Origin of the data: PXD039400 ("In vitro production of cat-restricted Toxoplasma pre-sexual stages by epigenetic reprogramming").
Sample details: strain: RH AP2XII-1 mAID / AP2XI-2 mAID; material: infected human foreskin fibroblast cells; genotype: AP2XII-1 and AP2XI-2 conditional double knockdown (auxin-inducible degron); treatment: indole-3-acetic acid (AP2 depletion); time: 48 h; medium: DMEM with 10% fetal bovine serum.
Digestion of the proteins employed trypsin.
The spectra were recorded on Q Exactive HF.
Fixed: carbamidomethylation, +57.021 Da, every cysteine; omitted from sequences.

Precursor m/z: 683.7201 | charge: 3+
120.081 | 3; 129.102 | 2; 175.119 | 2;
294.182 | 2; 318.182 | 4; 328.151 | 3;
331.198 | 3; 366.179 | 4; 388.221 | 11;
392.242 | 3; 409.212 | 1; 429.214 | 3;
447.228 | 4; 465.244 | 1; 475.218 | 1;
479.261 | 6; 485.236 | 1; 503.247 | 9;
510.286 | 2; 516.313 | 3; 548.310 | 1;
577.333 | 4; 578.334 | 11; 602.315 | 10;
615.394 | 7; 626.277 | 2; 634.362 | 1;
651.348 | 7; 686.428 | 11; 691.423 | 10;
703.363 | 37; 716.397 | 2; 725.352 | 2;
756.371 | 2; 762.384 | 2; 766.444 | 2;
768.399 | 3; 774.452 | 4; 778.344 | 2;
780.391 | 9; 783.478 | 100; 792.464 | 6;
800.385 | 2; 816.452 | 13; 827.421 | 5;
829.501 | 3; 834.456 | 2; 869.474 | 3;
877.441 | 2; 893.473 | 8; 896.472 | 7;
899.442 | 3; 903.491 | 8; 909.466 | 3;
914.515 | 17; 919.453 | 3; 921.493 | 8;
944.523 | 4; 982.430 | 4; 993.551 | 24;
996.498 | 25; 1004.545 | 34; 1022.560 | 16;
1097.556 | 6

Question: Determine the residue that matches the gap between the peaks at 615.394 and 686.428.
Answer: The peaks are 71.034 apart, matching alanine (A) with residue mass 71.037.

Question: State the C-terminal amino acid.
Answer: Arginine (R)

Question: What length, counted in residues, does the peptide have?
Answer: Number of residues: 18.

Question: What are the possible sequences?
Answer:
1) LDHIVLTETLMPAVELVR (confidence 99%)

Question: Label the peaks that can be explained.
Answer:
y1	175.12
b3	366.18
y7²⁺	392.24
b4	479.26
y4	516.31
b5	578.33
y5	615.39
y6	686.43
b6	691.42
y7-NH3	766.44
b7-H2O	774.45
y7	783.48
b7	792.46
b8-H2O	903.49
y8	914.52
b8	921.49
b9-H2O	1004.55
b9	1022.56
Likely co-fragmented peptide: FGIVEGLMTTVHAM[Oxidation]TANQLTVDGPSK, charge 4, m/z 684.10; its peaks: b3 318.18, y3 331.20, y4 388.22, y5 503.25, y6 602.32, y7 703.36, b7 716.40, y8 816.45